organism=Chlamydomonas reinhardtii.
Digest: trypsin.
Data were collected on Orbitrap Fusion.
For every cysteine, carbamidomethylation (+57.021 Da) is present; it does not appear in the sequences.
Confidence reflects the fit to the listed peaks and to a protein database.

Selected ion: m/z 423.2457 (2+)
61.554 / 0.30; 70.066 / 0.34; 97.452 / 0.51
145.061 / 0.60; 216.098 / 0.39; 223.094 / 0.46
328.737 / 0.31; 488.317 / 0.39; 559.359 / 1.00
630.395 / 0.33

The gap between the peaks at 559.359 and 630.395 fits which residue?
The residue matching the gap of 71.036 is alanine (A), residue mass 71.037.

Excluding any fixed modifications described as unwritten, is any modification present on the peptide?
No modifications to list.

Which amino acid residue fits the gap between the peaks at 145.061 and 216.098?
Taking the difference yields 71.037, in agreement with alanine (A), residue mass 71.037.

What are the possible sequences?
SGAAAVTLR - almost certain

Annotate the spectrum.
y4 at 488.317, y5 at 559.359, y6 at 630.395, b2 at 145.061, b3 at 216.098

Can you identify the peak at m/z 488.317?
That peak, m/z 488.317, is y4: the last 4 residues (VTLR), charge 1+.

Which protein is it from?
SRCR domain-containing protein (CHLRE_04g230536v5, A0A2K3DUW9), residues 785 to 793.

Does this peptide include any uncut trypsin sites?
The peptide contains none.